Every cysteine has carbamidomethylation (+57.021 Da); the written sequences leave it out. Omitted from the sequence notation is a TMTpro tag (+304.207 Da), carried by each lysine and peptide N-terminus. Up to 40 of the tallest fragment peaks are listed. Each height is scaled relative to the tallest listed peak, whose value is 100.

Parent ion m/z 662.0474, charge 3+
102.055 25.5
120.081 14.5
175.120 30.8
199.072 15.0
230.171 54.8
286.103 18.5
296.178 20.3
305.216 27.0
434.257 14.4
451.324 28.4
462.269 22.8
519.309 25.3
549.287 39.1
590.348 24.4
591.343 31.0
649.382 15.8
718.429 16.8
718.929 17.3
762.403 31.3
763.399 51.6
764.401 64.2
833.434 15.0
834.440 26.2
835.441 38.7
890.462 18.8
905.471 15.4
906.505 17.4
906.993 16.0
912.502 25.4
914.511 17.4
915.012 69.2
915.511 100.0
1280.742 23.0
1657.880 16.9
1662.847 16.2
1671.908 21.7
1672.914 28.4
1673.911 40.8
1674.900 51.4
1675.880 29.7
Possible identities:
1. EDLKGLEETVSR (confidence 90%)
Matched intensity: 19% | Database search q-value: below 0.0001 | Measured neutral mass: 1983.120 Da | Order not shown by the fragments: L3-K4, L6-E8, T9-S11
Peak annotations: imm(E) 102.055 | y1 175.120 | whole tag 305.216 | b1 434.257 | y4 462.269 | b2 549.287 | y10 2+ 718.429 | y10 2+ isotope 718.929 | y7 833.434 | y8 890.462

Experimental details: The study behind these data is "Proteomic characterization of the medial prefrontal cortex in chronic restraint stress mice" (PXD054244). The sample was obtained from Mus musculus. Sample conditions: material: medial prefrontal cortex. Protease: trypsin. Measurements were performed with Orbitrap Fusion Lumos as the instrument.